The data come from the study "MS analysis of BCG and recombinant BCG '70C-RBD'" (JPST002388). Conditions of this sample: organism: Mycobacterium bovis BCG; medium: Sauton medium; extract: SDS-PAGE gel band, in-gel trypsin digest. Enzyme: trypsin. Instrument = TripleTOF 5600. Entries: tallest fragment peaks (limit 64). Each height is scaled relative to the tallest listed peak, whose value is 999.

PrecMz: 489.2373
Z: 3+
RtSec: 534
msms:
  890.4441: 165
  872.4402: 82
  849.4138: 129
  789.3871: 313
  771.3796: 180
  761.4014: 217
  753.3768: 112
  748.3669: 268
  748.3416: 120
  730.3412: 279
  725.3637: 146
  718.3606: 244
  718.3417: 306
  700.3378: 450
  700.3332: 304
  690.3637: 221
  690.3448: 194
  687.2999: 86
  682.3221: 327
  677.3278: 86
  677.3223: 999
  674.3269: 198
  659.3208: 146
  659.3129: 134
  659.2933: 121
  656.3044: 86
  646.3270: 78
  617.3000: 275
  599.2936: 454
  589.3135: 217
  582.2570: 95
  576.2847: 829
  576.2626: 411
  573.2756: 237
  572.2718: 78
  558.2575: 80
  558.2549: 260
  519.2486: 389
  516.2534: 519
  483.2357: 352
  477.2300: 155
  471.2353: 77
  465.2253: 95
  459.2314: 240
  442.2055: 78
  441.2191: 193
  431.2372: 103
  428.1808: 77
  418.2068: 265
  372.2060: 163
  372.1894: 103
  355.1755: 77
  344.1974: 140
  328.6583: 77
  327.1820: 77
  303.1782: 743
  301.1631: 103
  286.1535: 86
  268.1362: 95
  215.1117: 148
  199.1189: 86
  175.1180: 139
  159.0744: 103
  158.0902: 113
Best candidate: RSGASGTTATGTDAGR 99%
Mods: none; Theoretical neutral mass: 1464.6917 Da; Intensity explained: 61%; Bonds covered: 12 of 15; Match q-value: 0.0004; Residues the ladder does not order: R1-G3, A14-G15
Fragment matches: 158.0902 is y1-NH3, 175.1180 is y1, 215.1117 is y2-NH3, 286.1535 is y3-NH3, 301.1631 is b3, 303.1782 is y3, 355.1755 is b4-NH3, 372.2060 is b4, 418.2068 is y4, 431.2372 is a5, 441.2191 is b5-H2O, 442.2055 is b5-NH3, 459.2314 is b5, 465.2253 is b11-H2O 2+, 483.2357 is p-H2O 3+, 516.2534 is b6, 519.2486 is y5, 558.2575 is y6-H2O, 576.2626 is y6, 582.2570 is b13 2+, 599.2936 is b7-H2O, 617.3000 is b7, 659.3129 is y7-H2O, 677.3223 is y7, 700.3378 is b8-H2O, 718.3417 is b8, 730.3412 is y8-H2O, 748.3669 is y8, 771.3796 is b9-H2O, 789.3871 is b9, 849.4138 is y9, 890.4441 is b10